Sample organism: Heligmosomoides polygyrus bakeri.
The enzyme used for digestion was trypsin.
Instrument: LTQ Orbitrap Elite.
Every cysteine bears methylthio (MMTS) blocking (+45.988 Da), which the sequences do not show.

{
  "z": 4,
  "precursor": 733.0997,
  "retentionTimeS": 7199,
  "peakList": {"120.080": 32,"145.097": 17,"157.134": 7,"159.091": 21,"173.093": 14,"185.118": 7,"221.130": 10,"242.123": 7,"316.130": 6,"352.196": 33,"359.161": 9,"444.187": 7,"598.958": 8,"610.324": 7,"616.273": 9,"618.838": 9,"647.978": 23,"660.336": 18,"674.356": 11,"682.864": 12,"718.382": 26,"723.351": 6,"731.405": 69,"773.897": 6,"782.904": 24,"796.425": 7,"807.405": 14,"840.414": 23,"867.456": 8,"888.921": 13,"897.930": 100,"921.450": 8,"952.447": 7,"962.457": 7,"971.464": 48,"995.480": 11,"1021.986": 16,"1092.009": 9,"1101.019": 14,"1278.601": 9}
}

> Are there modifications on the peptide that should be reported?
Yes (deamidation on N11).

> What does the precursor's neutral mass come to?
Multiplying (m/z − 1.00728) by 4 gives a neutral mass of 2928.370 Da.

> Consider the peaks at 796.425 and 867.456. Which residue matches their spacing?
A gap of 71.031 fits alanine (A), residue mass 71.037.

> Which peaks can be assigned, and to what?
352.196	y3+
796.425	y7+
867.456	y8+
618.838	y11++
682.864	y12++
718.382	y13++
782.904	y14++
840.414	y15++
897.930	y16++
598.958	y16+++
971.464	y17++
647.978	y17+++
1021.986	y18++
1101.019	y20++
173.093	b2+
616.273	b5+
610.324	y11-NH3++
674.356	y12-NH3++
773.897	y14-H2O++
888.921	y16-H2O++
962.457	y17-H2O++
1092.009	y20-H2O++
145.097	a2+
316.130	int. WE
444.187	int. WEQ
120.080	imm F
159.091	imm W

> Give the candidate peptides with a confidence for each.
TAWEQLGTTFN(+0.98)DEAQQQLAHHGLPHV
Assignment confidence: 0.98
Other candidates: none close